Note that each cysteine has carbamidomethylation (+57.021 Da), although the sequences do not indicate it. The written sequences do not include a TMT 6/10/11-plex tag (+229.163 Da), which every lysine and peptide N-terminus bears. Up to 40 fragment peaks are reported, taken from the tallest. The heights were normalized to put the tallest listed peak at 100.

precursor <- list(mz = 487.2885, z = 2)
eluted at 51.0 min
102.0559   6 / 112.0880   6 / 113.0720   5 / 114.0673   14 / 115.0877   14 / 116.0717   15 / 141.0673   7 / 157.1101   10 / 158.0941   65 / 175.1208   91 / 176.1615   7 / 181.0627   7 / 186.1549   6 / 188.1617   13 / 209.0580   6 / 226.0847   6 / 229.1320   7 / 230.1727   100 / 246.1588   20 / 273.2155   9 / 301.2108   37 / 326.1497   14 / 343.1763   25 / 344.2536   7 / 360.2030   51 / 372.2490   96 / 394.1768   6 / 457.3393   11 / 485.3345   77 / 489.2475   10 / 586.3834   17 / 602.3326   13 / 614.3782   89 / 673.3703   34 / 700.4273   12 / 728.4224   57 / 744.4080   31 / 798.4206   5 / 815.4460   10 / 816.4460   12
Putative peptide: AALENAR [0.99]
Modifications: only the fixed ones | Formula: C38[13C]4H73N12[15N]O13 | Theoretical neutral mass: 972.5555 Da | Mass error: +7.1 ppm | Backbone bonds with an ion: 6 of 6 | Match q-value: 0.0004 | Protein's organism: Desulfitobacterium hafniense | Precursor neutral mass: 972.562 Da
Fragment annotation:
102.0559   6 (imm. E) / 112.0880   6 (imm. R-NH3) / 113.0720   5 (?) / 114.0673   14 (?) / 115.0877   14 (?) / 116.0717   15 (?) / 141.0673   7 (?) / 157.1101   10 (y1-H2O) / 158.0941   65 (y1-NH3) / 175.1208   91 (y1) / 176.1615   7 (?) / 181.0627   7 (?) / 186.1549   6 (?) / 188.1617   13 (?) / 209.0580   6 (?) / 226.0847   6 (?) / 229.1320   7 (y2-NH3) / 230.1727   100 (whole tag) / 246.1588   20 (y2) / 273.2155   9 (a1) / 301.2108   37 (b1) / 326.1497   14 (?) / 343.1763   25 (y3-NH3) / 344.2536   7 (a2) / 360.2030   51 (y3) / 372.2490   96 (b2) / 394.1768   6 (?) / 457.3393   11 (a3) / 485.3345   77 (b3) / 489.2475   10 (y4) / 586.3834   17 (a4) / 602.3326   13 (y5) / 614.3782   89 (b4) / 673.3703   34 (y6) / 700.4273   12 (a5) / 728.4224   57 (b5) / 744.4080   31 (?) / 798.4206   5 (?) / 815.4460   10 (?) / 816.4460   12 (?)

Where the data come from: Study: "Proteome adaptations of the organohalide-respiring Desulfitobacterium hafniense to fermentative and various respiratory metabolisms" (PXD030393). The sample was taken from Desulfitobacterium hafniense DCB-2. Sample conditions: strain: DCB-2; material: cells; extract: OFF-Gel peptide fraction; fraction: 07. Peptides were generated by digestion with trypsin. The peptide ions were fragmented by HCD; the mass spectrometer was Orbitrap Fusion Lumos.